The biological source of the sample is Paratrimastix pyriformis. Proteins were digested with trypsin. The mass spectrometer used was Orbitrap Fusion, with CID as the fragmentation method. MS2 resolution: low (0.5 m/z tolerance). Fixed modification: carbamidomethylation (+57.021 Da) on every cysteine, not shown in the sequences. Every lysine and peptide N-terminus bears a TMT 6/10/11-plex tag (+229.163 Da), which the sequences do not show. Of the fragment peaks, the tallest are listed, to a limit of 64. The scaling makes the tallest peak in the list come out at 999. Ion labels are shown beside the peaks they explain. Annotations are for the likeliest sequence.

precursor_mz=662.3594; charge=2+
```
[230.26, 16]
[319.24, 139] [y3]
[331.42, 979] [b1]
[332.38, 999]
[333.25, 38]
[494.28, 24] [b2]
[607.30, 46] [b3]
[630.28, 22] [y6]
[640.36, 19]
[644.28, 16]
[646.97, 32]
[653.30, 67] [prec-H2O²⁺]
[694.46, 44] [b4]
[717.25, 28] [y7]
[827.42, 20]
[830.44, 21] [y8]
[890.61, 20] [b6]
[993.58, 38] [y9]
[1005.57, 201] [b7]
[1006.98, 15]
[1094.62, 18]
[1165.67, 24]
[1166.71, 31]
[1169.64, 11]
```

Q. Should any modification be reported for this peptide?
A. No modifications to list.

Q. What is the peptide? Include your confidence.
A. TYISPVDGSR
Posterior probability: 99%

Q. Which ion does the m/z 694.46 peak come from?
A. m/z 694.46 = b4; the first 4 residues (TYIS), charge 1+.

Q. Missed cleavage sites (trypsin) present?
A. Count: 0.

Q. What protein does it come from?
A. GntP family permease (PAPYR_10016, A0ABQ8U6Y8), residues 205 to 214.

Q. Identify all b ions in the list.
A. b1, b2, b3, b4, b6 and b7.